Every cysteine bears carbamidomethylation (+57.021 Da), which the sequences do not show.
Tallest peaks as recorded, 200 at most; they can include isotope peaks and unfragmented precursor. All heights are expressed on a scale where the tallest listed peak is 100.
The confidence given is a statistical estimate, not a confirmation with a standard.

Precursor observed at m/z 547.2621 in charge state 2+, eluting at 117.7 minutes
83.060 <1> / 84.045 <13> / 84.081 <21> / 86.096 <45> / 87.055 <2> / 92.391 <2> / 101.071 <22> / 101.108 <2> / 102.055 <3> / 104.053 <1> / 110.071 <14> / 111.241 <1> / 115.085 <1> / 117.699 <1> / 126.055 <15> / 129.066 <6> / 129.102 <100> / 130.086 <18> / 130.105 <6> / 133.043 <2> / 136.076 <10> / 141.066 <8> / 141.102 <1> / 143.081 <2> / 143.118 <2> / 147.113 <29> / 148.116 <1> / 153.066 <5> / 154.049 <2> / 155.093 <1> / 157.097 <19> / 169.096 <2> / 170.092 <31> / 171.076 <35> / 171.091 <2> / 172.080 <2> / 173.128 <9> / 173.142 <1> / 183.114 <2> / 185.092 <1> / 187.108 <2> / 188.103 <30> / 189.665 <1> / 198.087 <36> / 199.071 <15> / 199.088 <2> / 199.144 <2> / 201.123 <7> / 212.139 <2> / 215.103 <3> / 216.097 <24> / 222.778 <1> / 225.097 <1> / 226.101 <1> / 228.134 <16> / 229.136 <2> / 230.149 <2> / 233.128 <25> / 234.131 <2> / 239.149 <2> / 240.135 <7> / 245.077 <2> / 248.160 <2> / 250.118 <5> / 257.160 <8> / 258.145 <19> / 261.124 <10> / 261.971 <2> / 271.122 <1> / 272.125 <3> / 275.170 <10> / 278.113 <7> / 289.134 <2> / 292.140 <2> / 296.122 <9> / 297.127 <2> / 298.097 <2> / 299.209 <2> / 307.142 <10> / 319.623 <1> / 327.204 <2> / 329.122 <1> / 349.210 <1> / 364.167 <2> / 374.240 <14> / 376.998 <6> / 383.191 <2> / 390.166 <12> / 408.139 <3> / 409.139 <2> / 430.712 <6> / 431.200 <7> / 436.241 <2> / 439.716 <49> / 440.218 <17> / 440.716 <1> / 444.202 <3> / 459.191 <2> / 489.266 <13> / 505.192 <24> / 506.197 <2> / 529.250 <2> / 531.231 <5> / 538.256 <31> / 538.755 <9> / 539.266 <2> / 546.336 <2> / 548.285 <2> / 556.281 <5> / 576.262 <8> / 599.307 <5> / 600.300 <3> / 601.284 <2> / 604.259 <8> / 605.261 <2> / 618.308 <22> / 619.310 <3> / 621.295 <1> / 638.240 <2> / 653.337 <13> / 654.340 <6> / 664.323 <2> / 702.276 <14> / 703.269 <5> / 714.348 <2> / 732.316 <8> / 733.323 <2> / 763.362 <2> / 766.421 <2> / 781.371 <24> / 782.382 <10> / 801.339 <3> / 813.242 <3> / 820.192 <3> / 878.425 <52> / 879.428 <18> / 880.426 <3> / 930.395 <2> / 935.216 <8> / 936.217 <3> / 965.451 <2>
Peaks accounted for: 147.113 is y1, 275.170 is y2, 374.240 is y3, 489.266 is y4, 618.308 is y5, 781.371 is y6, 878.425 is y7, 439.716 is y7(2+), 965.451 is y8, 216.097 is b2, 129.102 is y1-H2O, 130.086 is y1-NH3, 257.160 is y2-H2O, 258.145 is y2-NH3, 600.300 is y5-H2O, 601.284 is y5-NH3, 763.362 is y6-H2O, 430.712 is y7-H2O(2+), 431.200 is y7-NH3(2+), 198.087 is b2-H2O, 199.071 is b2-NH3, 296.122 is b3-NH3, 459.191 is b4-NH3, 702.276 is b6-H2O, 801.339 is b7-H2O, 101.071 is a1, 188.103 is a2, 538.256 is prec-H2O(2+), 157.097 is internal-SP-CO, 185.092 is internal-SP, 187.108 is internal-DV-CO, 215.103 is internal-DV, 228.134 is internal-VQ, 233.128 is internal-PY-CO, 245.077 is internal-ED, 261.124 is internal-PY, 390.166 is internal-PYE, 408.139 is internal-YED, 505.192 is internal-PYED, 604.259 is internal-PYEDV, 732.316 is internal-PYEDVQ, 84.045 is imm(E-H2O), 84.081 is imm(K-NH3), 101.108 is imm(K), 102.055 is imm(E), 136.076 is imm(Y), 130.105 is y1-H2O 13C, 148.116 is y1 13C, 229.136 is internal-VQ 13C, 234.131 is internal-PY-CO 13C, 297.127 is b3-NH3 13C, 440.218 is y7(2+) 13C, 440.716 is y7(2+) 13C2, 506.197 is internal-PYED 13C, 538.755 is prec-H2O(2+) 13C, 605.261 is internal-PYEDV 13C, 619.310 is y5 13C, 733.323 is internal-PYEDVQ 13C, 879.428 is y7 13C, 880.426 is y7 13C2
Suggested sequence: QSPYEDVQK
Assignment confidence: 99%
Runners-up: none found
Calculated monoisotopic mass: 1092.5088 Da | Matched intensity: 68% | Bonds covered: 8 of 8 | Residues the ladder does not order: none

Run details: The digesting enzyme was trypsin.